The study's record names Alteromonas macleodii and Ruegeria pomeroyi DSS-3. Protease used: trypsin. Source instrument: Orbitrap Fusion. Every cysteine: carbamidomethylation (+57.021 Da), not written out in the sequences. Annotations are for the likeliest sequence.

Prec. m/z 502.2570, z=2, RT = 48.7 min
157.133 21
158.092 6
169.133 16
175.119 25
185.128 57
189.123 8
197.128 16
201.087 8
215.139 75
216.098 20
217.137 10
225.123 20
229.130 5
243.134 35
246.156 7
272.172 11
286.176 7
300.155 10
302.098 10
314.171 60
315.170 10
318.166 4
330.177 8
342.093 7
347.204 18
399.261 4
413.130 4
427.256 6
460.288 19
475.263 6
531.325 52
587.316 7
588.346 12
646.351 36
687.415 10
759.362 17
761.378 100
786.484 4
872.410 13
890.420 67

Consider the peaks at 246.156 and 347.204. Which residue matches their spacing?
The gap amounts to 101.048; the matching residue is threonine (T) at residue mass 101.048.

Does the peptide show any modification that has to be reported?
No, none.

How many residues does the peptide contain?
Residues: 9.

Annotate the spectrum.
175.119 = y1 | 246.156 = y2 | 347.204 = y3 | 460.288 = y4 | 531.325 = y5 | 646.351 = y6 | 761.378 = y7 | 890.420 = y8 | 243.134 = b2 | 158.092 = y1-NH3 | 229.130 = y2-NH3 | 330.177 = y3-NH3 | 315.170 = y6-NH3(2+) | 872.410 = y8-H2O | 225.123 = b2-H2O | 215.139 = a2 | 157.133 = int. AL-CO | 185.128 = int. AL | 286.176 = int. ALT | 300.155 = int. DAL | 302.098 = int. DDA

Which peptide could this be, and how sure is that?
IEDDALTAR
Reliability: 99%
Alternative assignments: n/a

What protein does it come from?
Oligoendopeptidase F (pepF, Q5LTK1, Ruegeria pomeroyi), residues 132 to 140.

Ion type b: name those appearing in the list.
b2.

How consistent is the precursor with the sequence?
m/z (calc) = 502.2564; error = +1.3 ppm.